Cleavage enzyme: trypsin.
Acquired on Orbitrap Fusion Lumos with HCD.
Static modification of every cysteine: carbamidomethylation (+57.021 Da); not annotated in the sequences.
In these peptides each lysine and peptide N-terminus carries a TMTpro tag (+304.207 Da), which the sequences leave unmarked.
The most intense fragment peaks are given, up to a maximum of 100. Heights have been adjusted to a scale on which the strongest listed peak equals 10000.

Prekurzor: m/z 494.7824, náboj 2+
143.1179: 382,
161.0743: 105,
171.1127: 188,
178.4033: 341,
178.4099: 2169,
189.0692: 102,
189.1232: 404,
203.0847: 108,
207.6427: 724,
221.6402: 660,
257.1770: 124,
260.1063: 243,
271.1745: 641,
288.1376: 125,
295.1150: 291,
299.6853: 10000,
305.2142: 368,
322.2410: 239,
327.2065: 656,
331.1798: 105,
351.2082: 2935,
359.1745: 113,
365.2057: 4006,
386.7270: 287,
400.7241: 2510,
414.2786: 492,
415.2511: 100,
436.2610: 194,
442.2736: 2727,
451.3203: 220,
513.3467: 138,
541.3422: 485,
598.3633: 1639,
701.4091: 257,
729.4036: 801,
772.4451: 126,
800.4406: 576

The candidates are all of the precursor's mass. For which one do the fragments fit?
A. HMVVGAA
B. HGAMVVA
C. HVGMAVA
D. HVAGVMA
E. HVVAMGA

Choose C, HVGMAVA. The counts of b and y ions that match are 1 for A, 4 for B, 8 for C, 2 for D and 2 for E.

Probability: 95%
Peak annotations: 171.1127 [y2-H2O]; 189.1232 [y2]; 260.1063 [GMA internal]; 288.1376 [VGM internal]; 305.2142 [whole tag]; 359.1745 [VGMA internal]; 365.2057 [b4++]; 400.7241 [b5++]; 414.2786 [a1]; 442.2736 [b1]; 513.3467 [a2]; 541.3422 [b2]; 598.3633 [b3]; 701.4091 [a4]; 729.4036 [b4]; 772.4451 [a5]; 800.4406 [b5]